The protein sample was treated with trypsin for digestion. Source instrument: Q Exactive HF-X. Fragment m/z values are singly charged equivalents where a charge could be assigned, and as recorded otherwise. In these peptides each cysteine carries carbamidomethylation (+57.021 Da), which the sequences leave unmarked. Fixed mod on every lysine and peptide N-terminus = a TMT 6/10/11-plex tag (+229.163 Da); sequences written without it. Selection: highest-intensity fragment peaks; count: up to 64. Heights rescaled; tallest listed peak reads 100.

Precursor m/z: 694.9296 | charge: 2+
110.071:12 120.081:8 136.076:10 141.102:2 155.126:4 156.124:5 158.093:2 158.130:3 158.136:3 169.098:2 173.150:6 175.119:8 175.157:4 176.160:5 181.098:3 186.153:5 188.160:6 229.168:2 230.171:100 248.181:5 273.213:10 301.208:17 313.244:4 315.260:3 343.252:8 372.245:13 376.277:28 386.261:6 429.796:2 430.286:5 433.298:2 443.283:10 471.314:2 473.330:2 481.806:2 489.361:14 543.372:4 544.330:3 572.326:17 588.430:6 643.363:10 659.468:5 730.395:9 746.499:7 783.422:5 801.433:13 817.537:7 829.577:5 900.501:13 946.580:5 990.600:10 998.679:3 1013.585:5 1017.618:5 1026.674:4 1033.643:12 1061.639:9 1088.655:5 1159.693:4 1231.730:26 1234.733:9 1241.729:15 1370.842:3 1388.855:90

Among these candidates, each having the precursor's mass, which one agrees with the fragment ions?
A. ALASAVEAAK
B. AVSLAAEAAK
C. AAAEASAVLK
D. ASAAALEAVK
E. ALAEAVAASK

Chosen: C (AAAEASAVLK). Compare the matched b and y ions: 4 for A, 4 for B, 18 for C, 4 for D and 4 for E.

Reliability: 0.99
Labelled peaks:
230.171,intact tag
273.213,a1
301.208,b1
372.245,b2
376.277,y1
443.283,b3
489.361,y2
544.330,a4
572.326,b4
588.430,y3
643.363,b5
659.468,y4
730.395,b6
746.499,y5
783.422,b7-H2O
801.433,b7
817.537,y6
900.501,b8
946.580,y7
1013.585,b9
1017.618,y8
1088.655,y9
1388.855,p